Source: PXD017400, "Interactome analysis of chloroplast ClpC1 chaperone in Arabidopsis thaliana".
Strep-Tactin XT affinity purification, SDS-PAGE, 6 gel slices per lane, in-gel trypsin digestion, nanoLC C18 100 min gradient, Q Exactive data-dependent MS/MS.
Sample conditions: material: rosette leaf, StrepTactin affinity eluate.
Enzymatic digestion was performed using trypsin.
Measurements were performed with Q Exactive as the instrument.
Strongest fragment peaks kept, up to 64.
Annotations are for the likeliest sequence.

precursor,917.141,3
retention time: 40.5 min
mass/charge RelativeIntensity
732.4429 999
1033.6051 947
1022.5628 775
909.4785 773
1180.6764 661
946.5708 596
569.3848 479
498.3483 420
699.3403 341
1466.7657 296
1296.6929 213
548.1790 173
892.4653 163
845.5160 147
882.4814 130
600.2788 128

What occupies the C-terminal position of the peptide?
Arginine [R].

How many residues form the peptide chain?
Length: 24 residues.

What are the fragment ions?
- y4, 498.3483
- y5 +A, 569.3848
- y6 +Y, 732.4429
- y7 +L, 845.5160
- y8 +T, 946.5708
- y9 +S, 1033.6051
- y10 +F, 1180.6764
- y13 +GND, 1466.7657
- b5, 600.2788
- b6 +V, 699.3403
- b8 +PI, 909.4785
- b9 +I, 1022.5628
- b8-NH3, 892.4653

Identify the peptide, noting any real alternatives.
EENARVPIIC[+57.0215]TGNDFSTLYAPLIR
How sure: very strong, 99%